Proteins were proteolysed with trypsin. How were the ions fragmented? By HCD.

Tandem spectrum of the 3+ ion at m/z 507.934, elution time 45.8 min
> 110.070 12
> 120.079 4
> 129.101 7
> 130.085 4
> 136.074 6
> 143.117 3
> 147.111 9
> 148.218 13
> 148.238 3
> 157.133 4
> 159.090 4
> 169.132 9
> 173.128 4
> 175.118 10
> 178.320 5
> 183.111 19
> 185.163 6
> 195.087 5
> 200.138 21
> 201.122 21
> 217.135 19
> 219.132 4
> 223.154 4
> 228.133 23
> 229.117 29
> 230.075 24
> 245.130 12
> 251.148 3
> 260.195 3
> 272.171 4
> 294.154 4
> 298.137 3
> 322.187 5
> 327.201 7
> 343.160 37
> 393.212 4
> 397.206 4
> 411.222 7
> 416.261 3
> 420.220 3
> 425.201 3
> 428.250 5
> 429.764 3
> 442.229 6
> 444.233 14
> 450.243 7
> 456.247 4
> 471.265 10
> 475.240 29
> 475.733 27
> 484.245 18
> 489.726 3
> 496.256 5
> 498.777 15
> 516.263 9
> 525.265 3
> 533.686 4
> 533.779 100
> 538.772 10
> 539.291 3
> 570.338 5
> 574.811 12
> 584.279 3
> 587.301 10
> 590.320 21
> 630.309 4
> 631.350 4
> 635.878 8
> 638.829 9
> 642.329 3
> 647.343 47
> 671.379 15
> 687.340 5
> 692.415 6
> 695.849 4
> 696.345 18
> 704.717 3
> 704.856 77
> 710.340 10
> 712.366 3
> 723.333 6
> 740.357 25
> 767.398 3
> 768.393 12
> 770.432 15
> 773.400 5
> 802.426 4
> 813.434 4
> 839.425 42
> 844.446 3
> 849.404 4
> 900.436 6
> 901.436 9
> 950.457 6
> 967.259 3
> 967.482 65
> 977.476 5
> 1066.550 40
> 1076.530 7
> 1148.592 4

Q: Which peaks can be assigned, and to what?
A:
y1	175.118
y2	322.187
y3	450.243
y4	587.301
y4 2+	294.154
y5	740.357
y6	839.425
y6 2+	420.220
y7	967.482
y7 2+	484.245
y8	1066.550
y8 2+	533.779
y9 2+	590.320
y10 2+	647.343
y11 2+	704.856
b2	229.117
b3	343.160
b4	456.247
y5-NH3	723.333
y7-NH3	950.457
y7-NH3 2+	475.733
y8-NH3 2+	525.265
y10-NH3 2+	638.829
y11-H2O 2+	695.849
y11-NH3 2+	696.345
a2	201.122
a4	428.250
int(NI-CO)	200.138
int(NI)	228.133
int(DN)	230.075
int(NIV)	327.201
int(DNIV)	442.229
Imm-H	110.070
Imm-F	120.079

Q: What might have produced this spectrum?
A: LDNIVQVH[+15.9949]HQFR (high)

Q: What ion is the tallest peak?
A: The ion at m/z 533.779 is y8 2+, corresponding to the last 8 residues (VQVHHQFR), charge 2+.

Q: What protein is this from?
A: Ammonium-dependent carbamoyl phosphate synthetase (RHTO0S_01e12508g, A0A061AEN9, Rhodotorula toruloides), residues 541 to 552; number of other genes with the same peptide: 2.